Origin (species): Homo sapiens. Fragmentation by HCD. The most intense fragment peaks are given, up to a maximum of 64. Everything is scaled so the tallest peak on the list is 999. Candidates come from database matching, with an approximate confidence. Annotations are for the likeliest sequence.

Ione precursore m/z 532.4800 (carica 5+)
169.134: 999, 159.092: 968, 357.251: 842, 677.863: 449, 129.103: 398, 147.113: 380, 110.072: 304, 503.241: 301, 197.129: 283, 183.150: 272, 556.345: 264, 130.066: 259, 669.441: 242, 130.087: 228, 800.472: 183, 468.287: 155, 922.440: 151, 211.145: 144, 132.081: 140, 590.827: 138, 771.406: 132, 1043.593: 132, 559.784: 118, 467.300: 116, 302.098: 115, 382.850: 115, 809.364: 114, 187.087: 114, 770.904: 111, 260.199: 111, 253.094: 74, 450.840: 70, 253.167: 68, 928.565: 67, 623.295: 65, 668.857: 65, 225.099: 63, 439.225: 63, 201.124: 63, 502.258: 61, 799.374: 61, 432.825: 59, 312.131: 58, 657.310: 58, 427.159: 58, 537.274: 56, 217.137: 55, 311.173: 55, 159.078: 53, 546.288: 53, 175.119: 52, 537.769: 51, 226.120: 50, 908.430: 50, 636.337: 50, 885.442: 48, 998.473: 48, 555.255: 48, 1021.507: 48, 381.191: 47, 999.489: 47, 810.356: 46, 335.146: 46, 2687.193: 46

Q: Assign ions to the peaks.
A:
y1 +K	147.11
y2 +L	260.20
y3 +P	357.25
y5 +AQ	556.35
y7 +ML	800.47
y8 +K	928.57
y9 +D	1043.59
y10++ +H	590.83
y12++ +SS	677.86
y13++ +W	770.90
b2 +PV	197.13
b3 +N	311.17
b10++	503.24
b11++ +L	559.78
y1-H2O	129.10
y1-NH3	130.09
y4-H2O	467.30
y4-NH3	468.29
y12-H2O++	668.86
b15-H2O++	799.37
a2	169.13
PL-CO internal	183.15
PL internal	211.15
SH internal	225.10
QP internal	226.12
HD internal	253.09
DAD internal	302.10
SSH internal	312.13
HKD internal	381.19
SSHD internal	427.16
imm. H	110.07
imm. W	159.09
y13++ 13C	771.41

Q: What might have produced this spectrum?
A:
1. PVNGAHKDADLWSSHDKMLAQPLK [90%]